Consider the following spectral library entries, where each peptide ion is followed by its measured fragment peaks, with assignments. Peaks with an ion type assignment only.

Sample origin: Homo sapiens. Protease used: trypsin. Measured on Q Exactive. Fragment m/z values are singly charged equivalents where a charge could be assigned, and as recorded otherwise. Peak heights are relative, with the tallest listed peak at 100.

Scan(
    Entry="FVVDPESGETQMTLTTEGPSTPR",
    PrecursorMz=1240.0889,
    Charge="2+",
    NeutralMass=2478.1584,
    mass=[213.086,219.149,227.103,247.144,272.171,314.132,373.220,429.158,441.199,461.238,557.303,614.324,743.367,844.420,945.458,960.434,1001.455,1058.546,1159.594,1290.631,1320.590,1418.691,1519.744,1648.773,1705.794,1792.839,2018.933],
    intensity=[3,32,4,29,14,4,4,5,3,16,15,52,15,31,69,5,13,28,52,42,9,32,49,5,31,39,100],
    label=["DP internal","a2","PE internal","b2","y2","PES internal","y3","DPES internal","VDPE internal","b4","y5","y6","y7","y8","y9","b9","y19-NH3^2","y10","y11","y12","b12","y13","y14","y15","y16","y17","y19"]
)
Match confidence: secure

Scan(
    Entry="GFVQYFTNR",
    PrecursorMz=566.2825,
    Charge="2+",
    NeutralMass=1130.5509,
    mass=[175.118,177.102,205.096,228.134,272.133,289.159,304.166,373.179,390.209,537.276,683.310,700.339,810.389,811.367,828.397,927.460],
    intensity=[12,48,32,16,5,3,12,4,15,39,3,100,9,25,75,22],
    label=["y1","a2","b2","VQ internal","y2-NH3","y2","b3","y3-NH3","y3","y4","y5-NH3","y5","y6-H2O","y6-NH3","y6","y7"]
)
Match confidence: secure

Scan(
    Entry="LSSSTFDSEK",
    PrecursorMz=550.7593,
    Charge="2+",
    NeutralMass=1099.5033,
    mass=[147.114,173.128,201.123,363.187,478.218,625.280,726.331,813.366,900.395,987.426],
    intensity=[5,44,11,13,11,14,12,24,100,82],
    label=["y1","a2","b2","y3","y4","y5","y6","y7","y8","y9"]
)
Match confidence: secure

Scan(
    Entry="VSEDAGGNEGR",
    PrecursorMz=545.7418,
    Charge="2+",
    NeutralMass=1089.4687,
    mass=[159.113,169.098,187.108,217.082,245.076,298.140,332.110,403.149,431.176,532.249,589.269,660.306,775.330,886.371,904.381,973.403,991.403],
    intensity=[18,7,9,7,4,4,21,5,5,21,100,66,73,7,42,9,56],
    label=["a2","b2-H2O","b2","SE internal","ED internal","b3-H2O","SED internal","SEDA internal","b4","y5","y6","y7","y8","y9-H2O","y9","y10-H2O","y10"]
)
Match confidence: secure